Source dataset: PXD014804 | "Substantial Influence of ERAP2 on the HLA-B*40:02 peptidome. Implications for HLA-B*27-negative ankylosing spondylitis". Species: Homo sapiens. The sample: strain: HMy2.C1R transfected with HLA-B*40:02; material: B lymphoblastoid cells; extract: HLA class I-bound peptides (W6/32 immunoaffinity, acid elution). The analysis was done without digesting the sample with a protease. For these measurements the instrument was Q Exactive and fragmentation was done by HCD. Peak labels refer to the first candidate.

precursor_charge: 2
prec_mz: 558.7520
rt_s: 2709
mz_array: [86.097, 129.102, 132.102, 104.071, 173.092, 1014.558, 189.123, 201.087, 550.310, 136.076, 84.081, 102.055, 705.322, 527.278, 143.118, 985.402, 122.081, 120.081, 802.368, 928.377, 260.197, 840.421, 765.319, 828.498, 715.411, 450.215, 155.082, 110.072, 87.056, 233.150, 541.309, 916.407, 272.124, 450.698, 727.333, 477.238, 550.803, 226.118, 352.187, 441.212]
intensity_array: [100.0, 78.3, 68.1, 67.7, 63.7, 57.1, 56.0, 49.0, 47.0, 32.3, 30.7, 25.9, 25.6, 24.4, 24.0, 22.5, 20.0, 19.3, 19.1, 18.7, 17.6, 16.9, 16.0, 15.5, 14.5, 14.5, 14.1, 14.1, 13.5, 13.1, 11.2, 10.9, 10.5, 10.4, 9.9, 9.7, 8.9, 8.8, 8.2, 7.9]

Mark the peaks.
| m/z | ion |
|---|---|
| 132.102 | y1 |
| 189.123 | y2 |
| 352.187 | y3 |
| 705.322 | y6 |
| 802.368 | y7 |
| 916.407 | y8 |
| 201.087 | b2 |
| 765.319 | b7 |
| 928.377 | b8 |
| 985.402 | b9 |
| 173.092 | a2 |
| 86.097 | immonium L/I |
| 87.056 | immonium N |
| 102.055 | immonium E |
| 110.072 | immonium H |
| 136.076 | immonium Y |

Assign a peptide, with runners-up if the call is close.
AENPHSEYGL
Probability: 99%

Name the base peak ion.
m/z: 86.097 | Ion: immonium L/I | Description: the immonium ion of leucine or isoleucine